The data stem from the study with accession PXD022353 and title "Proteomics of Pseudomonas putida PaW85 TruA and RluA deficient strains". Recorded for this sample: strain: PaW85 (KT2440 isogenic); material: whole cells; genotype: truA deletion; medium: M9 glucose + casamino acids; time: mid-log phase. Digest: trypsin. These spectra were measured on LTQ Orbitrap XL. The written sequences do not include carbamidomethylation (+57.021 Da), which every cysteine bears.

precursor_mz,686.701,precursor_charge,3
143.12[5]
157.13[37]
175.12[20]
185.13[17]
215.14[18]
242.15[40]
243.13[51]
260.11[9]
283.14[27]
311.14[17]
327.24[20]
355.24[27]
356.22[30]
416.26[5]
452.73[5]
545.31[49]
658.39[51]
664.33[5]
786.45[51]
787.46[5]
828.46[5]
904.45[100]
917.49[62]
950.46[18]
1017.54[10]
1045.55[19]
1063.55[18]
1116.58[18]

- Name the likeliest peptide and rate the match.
  AIGILGTGMQAQMQLEQLR - 99%

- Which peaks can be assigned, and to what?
  * 157.13 = a2
* 175.12 = y1
* 185.13 = b2
* 215.14 = int. LE-CO
* 242.15 = b3
* 243.13 = int. LE
* 260.11 = int. MQ
* 327.24 = a4
* 355.24 = b4
* 416.26 = y3
* 545.31 = y4
* 658.39 = y5
* 786.45 = y6
* 917.49 = y7
* 1045.55 = y8
* 1116.58 = y9